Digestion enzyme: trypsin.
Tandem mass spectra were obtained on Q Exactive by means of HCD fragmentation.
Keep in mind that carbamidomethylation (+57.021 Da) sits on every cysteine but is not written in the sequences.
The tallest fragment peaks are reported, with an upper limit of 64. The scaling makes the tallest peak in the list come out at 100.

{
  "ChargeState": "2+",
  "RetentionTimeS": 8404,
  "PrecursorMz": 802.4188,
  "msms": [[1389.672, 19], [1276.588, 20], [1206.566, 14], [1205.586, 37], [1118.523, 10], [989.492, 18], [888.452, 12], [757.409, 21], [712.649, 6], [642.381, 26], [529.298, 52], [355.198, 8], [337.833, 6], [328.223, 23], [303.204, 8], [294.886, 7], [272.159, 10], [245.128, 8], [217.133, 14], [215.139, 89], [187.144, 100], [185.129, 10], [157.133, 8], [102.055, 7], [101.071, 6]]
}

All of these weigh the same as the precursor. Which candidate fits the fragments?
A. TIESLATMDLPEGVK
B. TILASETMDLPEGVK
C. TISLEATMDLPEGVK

TILASETMDLPEGVK (B).

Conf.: 99%
Identified fragments: imm E 102.055, LA-CO internal 157.133, LA internal 185.129, a_2 187.144, b_2 215.139, LAS internal 272.159, y_3 303.204, b_3 328.223, y_5 529.298, y_6 642.381, y_7 757.409, y_8 888.452, y_9 989.492, y_10 1118.523, y_11 1205.586, y_12 1276.588, y_13 1389.672